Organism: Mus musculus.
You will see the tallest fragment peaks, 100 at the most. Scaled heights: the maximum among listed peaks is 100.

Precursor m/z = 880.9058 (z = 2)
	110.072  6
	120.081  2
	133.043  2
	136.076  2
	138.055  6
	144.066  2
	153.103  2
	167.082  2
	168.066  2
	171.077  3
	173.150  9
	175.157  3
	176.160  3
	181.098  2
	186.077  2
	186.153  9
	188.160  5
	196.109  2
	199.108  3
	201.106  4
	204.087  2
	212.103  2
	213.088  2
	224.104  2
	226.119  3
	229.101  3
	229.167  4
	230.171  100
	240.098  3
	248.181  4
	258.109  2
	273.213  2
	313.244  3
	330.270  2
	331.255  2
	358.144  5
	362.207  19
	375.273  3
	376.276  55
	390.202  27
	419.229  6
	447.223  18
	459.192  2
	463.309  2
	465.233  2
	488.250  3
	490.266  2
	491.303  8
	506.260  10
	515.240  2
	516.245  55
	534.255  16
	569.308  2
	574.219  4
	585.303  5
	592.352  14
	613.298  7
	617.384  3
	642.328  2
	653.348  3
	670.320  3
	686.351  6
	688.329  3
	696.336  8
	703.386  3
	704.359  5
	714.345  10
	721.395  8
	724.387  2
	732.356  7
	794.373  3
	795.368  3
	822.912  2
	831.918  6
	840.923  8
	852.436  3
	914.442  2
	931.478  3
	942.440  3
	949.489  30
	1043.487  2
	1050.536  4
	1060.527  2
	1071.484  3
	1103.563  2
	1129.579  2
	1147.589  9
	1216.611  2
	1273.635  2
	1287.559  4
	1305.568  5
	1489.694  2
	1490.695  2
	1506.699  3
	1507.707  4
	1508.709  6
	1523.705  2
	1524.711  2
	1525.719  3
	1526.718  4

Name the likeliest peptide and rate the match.
[+229.1629]-C[+57.0215]GS[+79.9663]PTPMETDK[+229.1629]
Estimated probability: 0.95
Next best: none

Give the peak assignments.
230.171 (whole tag), 376.276 (y1), 516.245 (b3-H3PO4), 949.489 (y6), 390.202 (b1), 362.207 (a1), 447.223 (b2), 592.352 (y3), 714.345 (b5-H3PO4), 1147.589 (y8), 491.303 (y2), 721.395 (y4), 613.298 (b4-H3PO4), 831.918 (prec-H3PO4^2), 419.229 (a2), 358.144 (PME internal), 1287.559 (b10-H3PO4), 574.219 (PMETD internal), 1050.536 (y7), 201.106 (PM-CO internal), 852.436 (y5), 229.101 (PM internal), 703.386 (y4-H2O), 1071.484 (b8-H3PO4), 931.478 (y6-H2O), 199.108 (PT internal), 942.440 (b7-H3PO4), 459.192 (TPME internal), 1273.635 (y10-H3PO4), 181.098 (PT-H2O internal), 1216.611 (y9-H3PO4), 133.043 (immonium C(cam)), 1129.579 (y8-H2O)